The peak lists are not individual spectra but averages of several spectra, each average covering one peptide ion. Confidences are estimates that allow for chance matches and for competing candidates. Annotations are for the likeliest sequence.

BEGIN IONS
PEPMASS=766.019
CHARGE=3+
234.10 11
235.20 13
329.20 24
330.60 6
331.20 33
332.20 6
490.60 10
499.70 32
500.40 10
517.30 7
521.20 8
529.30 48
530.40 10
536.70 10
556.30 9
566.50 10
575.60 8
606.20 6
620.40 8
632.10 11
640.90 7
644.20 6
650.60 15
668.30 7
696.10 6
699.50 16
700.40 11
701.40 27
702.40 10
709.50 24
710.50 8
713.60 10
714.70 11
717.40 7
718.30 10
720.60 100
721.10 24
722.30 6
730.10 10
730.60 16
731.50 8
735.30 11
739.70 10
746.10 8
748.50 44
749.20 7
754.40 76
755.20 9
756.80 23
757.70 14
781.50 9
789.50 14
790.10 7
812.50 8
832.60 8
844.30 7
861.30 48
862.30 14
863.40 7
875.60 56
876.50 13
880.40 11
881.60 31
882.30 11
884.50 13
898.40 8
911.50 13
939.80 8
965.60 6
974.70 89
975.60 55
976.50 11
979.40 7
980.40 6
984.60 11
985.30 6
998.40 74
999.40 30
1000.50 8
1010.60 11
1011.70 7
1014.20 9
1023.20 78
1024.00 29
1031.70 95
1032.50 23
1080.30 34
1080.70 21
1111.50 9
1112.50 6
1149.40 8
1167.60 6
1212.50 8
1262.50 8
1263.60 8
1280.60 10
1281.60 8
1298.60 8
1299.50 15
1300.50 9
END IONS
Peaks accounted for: 235.20 (b2), 329.20 (y3), 331.20 (b3-18), 499.70 (y9(2+) or b9(2+)), 517.30 (b5-18), 529.30 (y5), 530.40 (y5+i), 556.30 (y10(2+)), 640.90 (b12-18(2+)), 701.40 (y7), 702.40 (y7+i), 709.50 (b13-18(2+)), 717.40 (b7-18), 718.30 (b7-17 or b13(2+)), 720.60 (y20(3+)), 735.30 (b7), 781.50 (y14(2+)), 789.50 (b14-18(2+)), 844.30 (y8-17), 861.30 (y8), 862.30 (y8+i), 875.60 (b16-18(2+)), 880.40 (b8-18), 881.60 (y16(2+)), 884.50 (b16(2+)), 898.40 (b8), 965.60 (y18-18(2+)), 974.70 (y18(2+)), 979.40 (b9-18), 984.60 (b18(2+)), 998.40 (y9), 999.40 (y9+i), 1031.70 (y19(2+)), 1080.30 (y20(2+)), 1111.50 (y10), 1112.50 (y10+i), 1167.60 (b11-18), 1212.50 (y11), 1280.60 (b12-18), 1281.60 (b12-18+i), 1298.60 (b12), 1299.50 (y12), 1300.50 (y12+i)
Top hit: HPNADSLYVSTIHC(cam)GDAEGPR, probability 99%
Intensity explained: 55%
Cleavages seen: 14 of 20
Protein's organism: Schizosaccharomyces pombe
Order not shown by the fragments: A4-D5, S6-L7, G15-D16, A17-E18, G19-R21

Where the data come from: The sample was sourced from Schizosaccharomyces pombe. The fragmentation method was CID. Fragments were measured at unit resolution, so match them within 0.5 m/z.